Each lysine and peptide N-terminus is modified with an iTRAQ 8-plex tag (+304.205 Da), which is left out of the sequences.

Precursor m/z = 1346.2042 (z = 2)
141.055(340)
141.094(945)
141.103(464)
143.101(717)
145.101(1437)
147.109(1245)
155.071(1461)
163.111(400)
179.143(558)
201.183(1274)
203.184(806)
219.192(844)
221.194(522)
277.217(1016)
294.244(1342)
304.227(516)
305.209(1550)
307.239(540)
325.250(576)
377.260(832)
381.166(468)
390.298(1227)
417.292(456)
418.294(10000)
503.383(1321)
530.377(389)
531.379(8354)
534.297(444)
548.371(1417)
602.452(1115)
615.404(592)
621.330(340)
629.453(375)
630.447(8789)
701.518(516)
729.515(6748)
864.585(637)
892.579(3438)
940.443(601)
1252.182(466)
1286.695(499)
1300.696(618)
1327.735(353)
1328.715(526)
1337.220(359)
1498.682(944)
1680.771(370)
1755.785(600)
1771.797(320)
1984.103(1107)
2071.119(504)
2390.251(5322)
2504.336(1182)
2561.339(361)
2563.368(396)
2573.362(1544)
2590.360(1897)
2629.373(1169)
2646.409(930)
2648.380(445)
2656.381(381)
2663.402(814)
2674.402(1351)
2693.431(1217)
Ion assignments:
m/z 305.209: cleaved tag
m/z 390.298: a1
m/z 418.294: b1
m/z 503.383: a2
m/z 531.379: b2
m/z 602.452: a3
m/z 630.447: b3
m/z 701.518: a4
m/z 729.515: b4
Hits:
  LLVVP[Oxidation]ENENRMEDRLAETSR - 20%
  LLVVPENENRM[Oxidation]EDRLAETSR - 15%
These differ only in where the modification sits.
Observed mass: 2690.394 Da

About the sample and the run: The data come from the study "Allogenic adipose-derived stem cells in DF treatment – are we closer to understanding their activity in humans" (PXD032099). This sample is of Homo sapiens origin. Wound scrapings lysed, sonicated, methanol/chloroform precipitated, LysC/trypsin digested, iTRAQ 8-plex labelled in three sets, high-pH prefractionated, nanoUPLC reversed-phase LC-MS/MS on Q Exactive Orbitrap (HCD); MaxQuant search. The sample: material: wound scraping; clinical group: neuropathic diabetic foot ulcer. Digestion protease: trypsin. Measured on Q Exactive. Peaks come from MaxQuant's processed lists, in which most multiply charged fragments are given as 1+.